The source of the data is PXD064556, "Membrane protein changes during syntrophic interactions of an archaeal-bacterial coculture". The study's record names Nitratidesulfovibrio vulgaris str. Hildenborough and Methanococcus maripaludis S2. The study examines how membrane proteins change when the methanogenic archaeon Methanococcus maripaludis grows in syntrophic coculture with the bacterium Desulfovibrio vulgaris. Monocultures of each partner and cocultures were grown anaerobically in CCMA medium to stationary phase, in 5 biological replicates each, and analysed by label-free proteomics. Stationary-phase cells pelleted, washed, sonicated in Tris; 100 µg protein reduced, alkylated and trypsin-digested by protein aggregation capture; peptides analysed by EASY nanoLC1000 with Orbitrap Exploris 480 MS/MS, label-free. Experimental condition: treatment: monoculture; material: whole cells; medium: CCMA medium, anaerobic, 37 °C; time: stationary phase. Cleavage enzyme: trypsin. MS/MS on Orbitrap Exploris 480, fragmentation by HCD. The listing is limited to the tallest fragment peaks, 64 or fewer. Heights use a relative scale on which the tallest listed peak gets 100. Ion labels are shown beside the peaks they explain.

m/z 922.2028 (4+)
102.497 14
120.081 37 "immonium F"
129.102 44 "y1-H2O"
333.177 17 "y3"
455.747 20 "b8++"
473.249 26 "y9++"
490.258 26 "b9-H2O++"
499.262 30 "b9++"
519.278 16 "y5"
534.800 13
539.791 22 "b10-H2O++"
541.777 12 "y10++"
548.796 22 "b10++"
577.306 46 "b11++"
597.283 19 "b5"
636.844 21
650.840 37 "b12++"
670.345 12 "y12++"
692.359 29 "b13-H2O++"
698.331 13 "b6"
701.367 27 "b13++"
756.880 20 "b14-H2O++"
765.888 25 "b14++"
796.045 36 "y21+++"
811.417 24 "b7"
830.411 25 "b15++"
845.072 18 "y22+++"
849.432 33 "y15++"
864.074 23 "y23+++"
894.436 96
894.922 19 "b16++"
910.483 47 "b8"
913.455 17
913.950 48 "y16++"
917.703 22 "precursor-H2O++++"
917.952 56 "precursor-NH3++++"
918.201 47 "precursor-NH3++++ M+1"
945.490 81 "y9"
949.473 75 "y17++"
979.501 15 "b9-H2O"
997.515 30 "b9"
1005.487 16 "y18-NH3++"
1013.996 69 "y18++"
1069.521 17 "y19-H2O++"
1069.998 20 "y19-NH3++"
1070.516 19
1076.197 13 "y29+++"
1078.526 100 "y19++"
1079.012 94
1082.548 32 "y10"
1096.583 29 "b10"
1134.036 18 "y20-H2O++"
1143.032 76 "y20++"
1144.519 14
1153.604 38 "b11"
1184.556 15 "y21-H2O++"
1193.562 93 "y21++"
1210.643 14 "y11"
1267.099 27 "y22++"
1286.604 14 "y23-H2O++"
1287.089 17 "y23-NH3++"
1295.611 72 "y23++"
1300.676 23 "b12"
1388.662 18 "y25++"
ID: MKAEHTLVSVGFTEEEAENMLEKHPSELSVGEK 0.99
PTMs: none | Formula: C158H253N41O56S2 | Calculated mass: 3684.7651 Da | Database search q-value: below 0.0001 | Protein: Methyl coenzyme M reductase, component A2 (atwA, Q6LZK7) | Taxon: Methanococcus maripaludis | Neutral mass: 3684.782 Da